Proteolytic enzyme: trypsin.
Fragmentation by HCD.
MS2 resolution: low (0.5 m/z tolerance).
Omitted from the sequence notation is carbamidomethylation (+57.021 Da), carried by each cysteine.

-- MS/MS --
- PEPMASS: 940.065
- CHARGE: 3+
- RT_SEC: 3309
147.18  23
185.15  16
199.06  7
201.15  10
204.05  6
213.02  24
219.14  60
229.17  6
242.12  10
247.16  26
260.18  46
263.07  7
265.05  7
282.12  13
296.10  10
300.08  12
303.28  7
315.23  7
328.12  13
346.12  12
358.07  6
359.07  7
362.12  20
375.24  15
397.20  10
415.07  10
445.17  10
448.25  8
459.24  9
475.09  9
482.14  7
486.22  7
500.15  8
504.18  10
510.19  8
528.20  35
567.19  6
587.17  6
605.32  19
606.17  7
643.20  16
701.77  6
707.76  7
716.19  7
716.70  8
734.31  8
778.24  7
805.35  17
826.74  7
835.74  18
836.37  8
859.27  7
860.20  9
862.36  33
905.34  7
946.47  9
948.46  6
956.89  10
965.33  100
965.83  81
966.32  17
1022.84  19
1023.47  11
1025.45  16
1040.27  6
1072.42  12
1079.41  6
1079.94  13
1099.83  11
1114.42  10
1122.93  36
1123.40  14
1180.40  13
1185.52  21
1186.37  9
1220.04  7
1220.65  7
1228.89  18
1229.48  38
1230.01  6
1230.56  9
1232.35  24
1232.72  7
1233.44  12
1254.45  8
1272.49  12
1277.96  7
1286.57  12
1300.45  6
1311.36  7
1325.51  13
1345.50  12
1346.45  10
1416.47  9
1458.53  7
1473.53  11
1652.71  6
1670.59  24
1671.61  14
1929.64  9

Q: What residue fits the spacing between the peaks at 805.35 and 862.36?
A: A difference of 57.01 is observed; it matches glycine (G), residue mass 57.02.

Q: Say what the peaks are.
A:
mz,ion
147.18,y_1
260.18,y_2
375.24,y_3
504.18,y_4
605.32,y_5
303.28,y_5(2+)
734.31,y_6
805.35,y_7
862.36,y_8
1025.45,y_9
1185.52,y_10
1272.49,y_11
701.77,y_12(2+)
859.27,y_14(2+)
965.33,y_16(2+)
1022.84,y_17(2+)
1079.94,y_18(2+)
1122.93,y_19(2+)
1180.40,y_20(2+)
1229.48,y_21(2+)
1286.57,y_22(2+)
247.16,b_2
362.12,b_3
459.24,b_4
445.17,b_8(2+)
242.12,y_2-H2O
486.22,y_4-H2O
1254.45,y_11-H2O
1220.04,y_21-H2O(2+)
229.17,b_2-H2O
643.20,b_6-H2O
219.14,a_2
956.89,y_16-NH3(2+) or y_16-H2O(2+)
1114.42,y_19-NH3(2+) or y_19-H2O(2+)
606.17,y_5 13C
1186.37,y_10 13C

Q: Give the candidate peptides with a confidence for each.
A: VFDPDSLDPDRCESCYGAETEDIK (confidence 99%)

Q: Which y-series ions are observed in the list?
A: y1, y2, y3, y4, y5, y6, y7, y8, y9, y10, y11, y12, y14, y16, y17, y18, y19, y20, y21 and y22.

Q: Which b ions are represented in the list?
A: b2, b3, b4 and b8.